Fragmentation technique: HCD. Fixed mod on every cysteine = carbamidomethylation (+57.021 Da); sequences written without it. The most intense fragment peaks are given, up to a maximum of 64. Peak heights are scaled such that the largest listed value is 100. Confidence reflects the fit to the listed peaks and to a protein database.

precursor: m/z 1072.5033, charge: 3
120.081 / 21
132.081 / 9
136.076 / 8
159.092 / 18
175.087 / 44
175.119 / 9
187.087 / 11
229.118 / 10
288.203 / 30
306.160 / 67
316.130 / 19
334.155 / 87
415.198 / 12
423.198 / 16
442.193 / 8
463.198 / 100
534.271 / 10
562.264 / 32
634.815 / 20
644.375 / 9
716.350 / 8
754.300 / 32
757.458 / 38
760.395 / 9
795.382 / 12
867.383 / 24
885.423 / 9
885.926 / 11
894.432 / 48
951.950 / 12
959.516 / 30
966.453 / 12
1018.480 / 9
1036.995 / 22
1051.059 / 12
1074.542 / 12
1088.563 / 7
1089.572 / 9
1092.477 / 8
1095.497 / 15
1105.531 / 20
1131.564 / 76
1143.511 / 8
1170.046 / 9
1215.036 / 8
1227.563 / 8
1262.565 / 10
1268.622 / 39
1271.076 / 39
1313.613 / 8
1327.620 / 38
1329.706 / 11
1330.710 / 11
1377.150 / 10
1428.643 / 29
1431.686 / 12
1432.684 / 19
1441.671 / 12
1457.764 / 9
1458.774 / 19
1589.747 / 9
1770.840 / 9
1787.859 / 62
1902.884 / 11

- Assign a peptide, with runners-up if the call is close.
  FWEVISDEHGIDPTGTYHGDSDLQLDRI, probability 0.99

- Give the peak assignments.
  m/z 120.08: imm. F
m/z 136.08: imm. Y
m/z 159.09: imm. W
m/z 229.12: internal EV
m/z 288.20: y2
m/z 306.16: a2
m/z 316.13: internal WE
m/z 334.16: b2
m/z 415.20: internal WEV
m/z 423.20: internal HGID
m/z 463.20: b3
m/z 534.27: a4
m/z 562.26: b4
m/z 634.82: y11^2
m/z 644.38: y5
m/z 716.35: y12^2
m/z 757.46: y6
m/z 795.38: y14^2
m/z 885.42: y16-H2O^2
m/z 885.93: y16-NH3^2
m/z 894.43: y16^2
m/z 951.95: y17^2
m/z 959.52: y8
m/z 1037.00: y19^2
m/z 1074.54: y9
m/z 1105.53: y20^2
m/z 1131.56: y10
m/z 1143.51: b9
m/z 1170.05: y21^2
m/z 1227.56: y22^2
m/z 1262.57: y23-NH3^2
m/z 1268.62: y11
m/z 1271.08: y23^2
m/z 1313.61: b11
m/z 1327.62: y24^2
m/z 1377.15: y25^2
m/z 1428.64: b12
m/z 1431.69: y12
m/z 1432.68: y26-H2O^2
m/z 1441.67: y26^2
m/z 1589.75: y14
m/z 1770.84: y16-NH3
m/z 1787.86: y16
m/z 1902.88: y17

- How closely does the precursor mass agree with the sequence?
  Calc. m/z 1072.5021, error +1.2 ppm.